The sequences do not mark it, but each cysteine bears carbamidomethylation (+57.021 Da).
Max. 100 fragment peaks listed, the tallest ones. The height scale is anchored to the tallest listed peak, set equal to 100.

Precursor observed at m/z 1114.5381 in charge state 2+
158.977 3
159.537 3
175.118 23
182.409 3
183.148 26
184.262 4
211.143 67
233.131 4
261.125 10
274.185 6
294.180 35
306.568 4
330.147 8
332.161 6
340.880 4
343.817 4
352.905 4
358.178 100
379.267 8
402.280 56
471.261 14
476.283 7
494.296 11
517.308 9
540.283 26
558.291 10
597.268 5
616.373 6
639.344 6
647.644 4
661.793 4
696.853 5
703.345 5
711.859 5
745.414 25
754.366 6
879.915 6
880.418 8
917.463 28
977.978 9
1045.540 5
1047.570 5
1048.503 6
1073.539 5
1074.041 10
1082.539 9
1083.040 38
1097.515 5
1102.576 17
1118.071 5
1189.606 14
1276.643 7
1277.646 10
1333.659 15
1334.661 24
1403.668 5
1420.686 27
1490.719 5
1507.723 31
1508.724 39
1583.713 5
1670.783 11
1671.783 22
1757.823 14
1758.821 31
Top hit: (+26)-IAM(ox)LSYSSGSSGKGDEVDKVR (strong, 90%)
Mods: an acetaldehyde adduct on the N-terminus and oxidation on M3
Share of listed intensity explained: 74%
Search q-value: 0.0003
Protein match: Phosphate acetyltransferase (Fjoh_3529, A5FE25)
Observed mass: 2227.062 Da
Order taken from the database: I1-A2, G12-K13, G14-D15
Fragment assignments: 175.118 (y1), 274.185 (y2), 402.280 (y3), 517.308 (y4), 616.373 (y5), 745.414 (y6), 917.463 (y8), 1102.576 (y10), 1189.606 (y11), 1276.643 (y12), 1333.659 (y13), 1420.686 (y14), 1507.723 (y15), 754.366 (y15(2+)), 1670.783 (y16), 1757.823 (y17), 211.143 (b2), 358.178 (b3), 471.261 (b4), 558.291 (b5), 1403.668 (y14-NH3), 294.180 (b3-CH4SO), 494.296 (b5-CH4SO), 540.283 (b5-H2O), 703.345 (b6-H2O), 183.148 (a2), 1082.539 (precursor-CH4SO(2+)), 233.131 (int. M(ox)L-CO), 261.125 (int. M(ox)L), 332.161 (int. AM(ox)L), 1277.646 (y12 M+1), 1508.724 (y15 M+1), 1671.783 (y16 M+1)

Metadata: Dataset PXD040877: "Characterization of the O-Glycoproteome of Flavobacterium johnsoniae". Material from Flavobacterium johnsoniae UW101 was analysed. The sample: strain: UW101; material: soluble fraction; extract: SDS-PAGE gel bands, trypsin digest. Proteins were subjected to digestion with trypsin. The mass spectrometer used for acquisition was Orbitrap Fusion Lumos.